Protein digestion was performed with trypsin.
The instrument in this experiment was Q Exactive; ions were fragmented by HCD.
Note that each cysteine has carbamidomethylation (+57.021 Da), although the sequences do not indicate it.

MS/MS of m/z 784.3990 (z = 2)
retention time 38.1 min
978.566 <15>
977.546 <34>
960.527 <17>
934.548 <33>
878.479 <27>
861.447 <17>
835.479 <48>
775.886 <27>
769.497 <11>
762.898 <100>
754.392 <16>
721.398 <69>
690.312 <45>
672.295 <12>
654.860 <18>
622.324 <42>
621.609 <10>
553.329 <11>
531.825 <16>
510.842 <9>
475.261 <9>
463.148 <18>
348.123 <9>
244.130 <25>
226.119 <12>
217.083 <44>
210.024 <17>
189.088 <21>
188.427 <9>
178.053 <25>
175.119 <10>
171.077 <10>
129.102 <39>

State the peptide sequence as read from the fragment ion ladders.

Neutral precursor mass: 1566.783 Da, from m/z 784.3990 at charge 2+.

y series from the C-terminal end, starting value H2O + H+ (19.018):
y1 175.119: +156.101 = R
y ion 475.261: +300.142 = possibly H + Y, or N + W
y ion 622.324: +147.063 = F
y ion 721.398: +99.074 = V
y ion 878.479: +157.081 = R(+0.98)
y ion 977.546: +99.067 = V
Delta mass, final y ion to intact peptide (MH+): 590.24 = a gap that this step does not resolve

b ladder (N-terminus first), start = proton (1.007):
b2 217.083: +216.076 = possibly D + T, or E + S
b3 348.123: +131.040 = M
b4 463.148: +115.025 = D
b6 690.312: +227.164 = possibly K + V

Joining the ladders at b 463.148 and y 977.546: 128.10 = K

Sequence with mass gaps: <gap 216.076>MDKVR(cit)VF<gap 300.142>R.

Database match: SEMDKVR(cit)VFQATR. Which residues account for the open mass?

The gap of 216.076 is SE, calculated 216.075.
The gap of 300.142 is QAT, calculated 300.143.
Total: 1566.782 Da calculated, 1566.783 Da from the precursor.

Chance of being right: 90%
Assigned peaks:
  175.119 y1
  475.261 y4
  622.324 y5
  721.398 y6
  878.479 y7
  977.546 y8
  553.329 y9 2+
  217.083 b2
  348.123 b3
  463.148 b4
  690.312 b6
  861.447 y7-NH3
  960.527 y8-NH3
  672.295 b6-H2O
  189.088 a2
  775.886 precursor-NH3 2+
  244.130 int(DK)